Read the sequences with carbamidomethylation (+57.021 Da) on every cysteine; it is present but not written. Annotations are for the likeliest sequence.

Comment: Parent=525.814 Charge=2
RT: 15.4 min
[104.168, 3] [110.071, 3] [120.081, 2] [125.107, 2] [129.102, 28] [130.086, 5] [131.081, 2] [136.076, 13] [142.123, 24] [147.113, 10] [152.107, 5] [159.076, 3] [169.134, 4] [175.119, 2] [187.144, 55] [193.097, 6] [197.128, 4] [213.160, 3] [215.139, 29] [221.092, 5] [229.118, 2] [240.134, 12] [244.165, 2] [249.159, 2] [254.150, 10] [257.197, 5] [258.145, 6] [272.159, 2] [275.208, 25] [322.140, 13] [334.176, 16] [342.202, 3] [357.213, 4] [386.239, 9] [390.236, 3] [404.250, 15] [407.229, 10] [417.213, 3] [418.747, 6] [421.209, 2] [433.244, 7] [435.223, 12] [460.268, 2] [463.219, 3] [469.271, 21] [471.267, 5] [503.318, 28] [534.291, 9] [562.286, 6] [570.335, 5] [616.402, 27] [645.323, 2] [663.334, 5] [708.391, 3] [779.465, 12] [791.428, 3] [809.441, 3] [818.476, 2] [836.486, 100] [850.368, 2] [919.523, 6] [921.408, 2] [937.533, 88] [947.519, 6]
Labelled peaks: {"147.113": "y1", "275.208": "y2", "404.250": "y3", "503.318": "y4", "616.402": "y5", "779.465": "y6", "390.236": "y6++", "836.486": "y7", "418.747": "y7++", "937.533": "y8", "469.271": "y8++", "215.139": "b2", "272.159": "b3", "435.223": "b4", "129.102": "y1-H2O", "130.086": "y1-NH3", "257.197": "y2-H2O", "386.239": "y3-H2O", "818.476": "y7-H2O", "919.523": "y8-H2O", "460.268": "y8-H2O++", "197.128": "b2-H2O", "254.150": "b3-H2O", "417.213": "b4-H2O", "187.144": "a2", "244.165": "a3", "407.229": "a4", "131.081": "internal TG-CO", "159.076": "internal TG", "193.097": "internal GY-CO", "213.160": "internal IV", "221.092": "internal GY", "229.118": "internal VE", "240.134": "internal EK-H2O", "258.145": "internal EK", "322.140": "internal TGY", "334.176": "internal GYI", "342.202": "internal IVE", "357.213": "internal VEK", "433.244": "internal GYIV", "136.076": "Imm-Y"}
Sequences that fit:
* ITGYIVEKK | near certain
Modified residues: none | Elemental formula: C49H83N11O14 | Intensity explained: 86% | Bond coverage: 8 of 8 | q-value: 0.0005 | Protein match: Titin (TTN, Q8WZ42) | Species: Homo sapiens | Order not shown by the fragments: none

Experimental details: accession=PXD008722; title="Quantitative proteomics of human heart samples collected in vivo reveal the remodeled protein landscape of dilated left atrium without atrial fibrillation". The sample originates from Homo sapiens. Experimental condition: material: right atrium biopsy; clinical group: mitral valve regurgitation; fraction: 7. Peptides were produced with trypsin as the protease. Acquired on Q Exactive with HCD.